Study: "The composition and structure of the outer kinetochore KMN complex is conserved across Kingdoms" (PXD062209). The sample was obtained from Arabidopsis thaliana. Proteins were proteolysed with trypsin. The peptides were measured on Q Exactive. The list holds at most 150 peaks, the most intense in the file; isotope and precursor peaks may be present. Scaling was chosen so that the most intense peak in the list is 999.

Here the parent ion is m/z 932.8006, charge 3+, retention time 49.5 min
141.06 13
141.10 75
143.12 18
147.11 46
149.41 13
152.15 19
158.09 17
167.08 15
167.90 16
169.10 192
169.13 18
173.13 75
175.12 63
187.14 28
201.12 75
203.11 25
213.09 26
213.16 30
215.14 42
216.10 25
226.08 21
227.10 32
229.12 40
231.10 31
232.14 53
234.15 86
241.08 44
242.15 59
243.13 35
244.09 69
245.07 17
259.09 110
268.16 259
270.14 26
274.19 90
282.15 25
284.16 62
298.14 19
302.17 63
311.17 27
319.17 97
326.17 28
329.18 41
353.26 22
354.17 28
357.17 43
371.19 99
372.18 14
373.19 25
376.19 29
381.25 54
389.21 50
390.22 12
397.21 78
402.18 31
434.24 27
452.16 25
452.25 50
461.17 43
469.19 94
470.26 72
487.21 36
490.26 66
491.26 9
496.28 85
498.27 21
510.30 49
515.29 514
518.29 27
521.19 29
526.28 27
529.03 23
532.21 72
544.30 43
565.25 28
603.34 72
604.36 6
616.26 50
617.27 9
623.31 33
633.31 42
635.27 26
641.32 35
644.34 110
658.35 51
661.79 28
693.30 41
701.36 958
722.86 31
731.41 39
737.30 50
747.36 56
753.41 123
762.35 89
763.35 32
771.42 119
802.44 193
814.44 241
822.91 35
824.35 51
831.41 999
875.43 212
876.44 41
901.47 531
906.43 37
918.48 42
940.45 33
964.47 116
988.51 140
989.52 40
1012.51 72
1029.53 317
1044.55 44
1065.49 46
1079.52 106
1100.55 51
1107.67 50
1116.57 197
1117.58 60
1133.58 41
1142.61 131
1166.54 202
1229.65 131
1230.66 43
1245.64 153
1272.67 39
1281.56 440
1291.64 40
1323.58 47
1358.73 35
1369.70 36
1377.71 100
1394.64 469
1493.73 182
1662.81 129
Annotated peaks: {"158.09": "y(1)-NH3", "173.13": "a(2)", "187.14": "LT-CO internal", "201.12": "b(2)", "215.14": "LT internal", "216.10": "QS internal", "226.08": "EN-H2O internal", "227.10": "EP internal", "232.14": "y(2)", "242.15": "LQ internal", "243.13": "LE internal", "244.09": "EN internal", "284.16": "b(3)-H2O", "302.17": "b(3)", "311.17": "LQS-H2O internal", "319.17": "y(3)", "326.17": "EPV internal", "329.18": "LQS internal", "371.19": "ELQ internal", "397.21": "IGEP internal", "470.26": "LENL internal", "498.27": "y(5)-NH3", "515.29": "y(5)", "544.30": "b(5)", "641.32": "b(6)-NH3", "644.34": "y(6)", "701.36": "y(7)", "753.41": "b(7)-H2O", "771.42": "b(7)", "814.44": "y(8)", "901.47": "y(9)", "1012.51": "y(10)-NH3", "1029.53": "y(10)", "1116.57": "b(11)-NH3", "1117.58": "b(11)-NH3 13C", "1133.58": "b(11)", "1142.61": "y(11)"}
What it could be:
  SLTLENLFGSAFMNELQSIGEPVSGR	99%
PTMs: none; Elemental formula: C122H194N32O41S; Bonds covered: 14 of 25; Stretches of unproven order: S1-L2, L4-E5, N6-L7, F8-A11, F12-E15, P22-V23, G25-R26
Probable second peptide in the scan: EEIDFIQLLEDELEK (2+), giving y(1) 147.11, b(2) 259.09, y(5) 633.31, y(6) 762.35, y(7) 875.43, y(8) 988.51